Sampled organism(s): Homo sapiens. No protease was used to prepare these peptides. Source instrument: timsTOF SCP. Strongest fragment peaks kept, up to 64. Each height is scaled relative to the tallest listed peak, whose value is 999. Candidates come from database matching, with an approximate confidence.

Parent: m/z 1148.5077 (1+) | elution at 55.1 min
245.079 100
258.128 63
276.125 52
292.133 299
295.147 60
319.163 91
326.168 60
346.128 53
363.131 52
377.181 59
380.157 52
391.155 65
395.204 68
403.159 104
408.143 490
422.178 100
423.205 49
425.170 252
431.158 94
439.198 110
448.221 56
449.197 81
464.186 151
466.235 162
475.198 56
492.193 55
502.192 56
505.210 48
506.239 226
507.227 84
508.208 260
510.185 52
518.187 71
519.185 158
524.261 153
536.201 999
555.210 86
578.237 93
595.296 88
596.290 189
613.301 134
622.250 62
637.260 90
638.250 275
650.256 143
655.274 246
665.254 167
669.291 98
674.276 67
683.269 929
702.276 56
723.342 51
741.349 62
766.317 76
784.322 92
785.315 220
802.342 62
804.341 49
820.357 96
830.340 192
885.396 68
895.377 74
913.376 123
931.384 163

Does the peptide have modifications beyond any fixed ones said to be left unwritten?
No, nothing to report.

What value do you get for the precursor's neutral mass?
In daltons, 1147.500, from (m/z − 1.00728) × 1.

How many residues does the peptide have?
Length: 9 residues.

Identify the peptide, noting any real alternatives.
DEYQFFTQA
Confidence: confident

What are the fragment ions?
b2 = 245.08 | YQ internal = 292.13 | FF internal = 295.15 | y3 = 319.16 | FTQ internal = 377.18 | b3 = 408.14 | QFF internal = 423.21 | YQF internal = 439.20 | y4-18 = 448.22 | y4 = 466.24 | a4 = 508.21 | b4-18 = 518.19 | QFFT internal = 524.26 | b4 = 536.20 | y5-18 = 595.30 | y5 = 613.30 | a5 = 655.27 | b5-18 = 665.25 | b5 = 683.27 | y6-18 = 723.34 | a6 = 802.34 | b6 = 830.34 | b7-18 = 913.38 | b7 = 931.38

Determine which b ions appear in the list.
b2, b3, b4, b5, b6 and b7.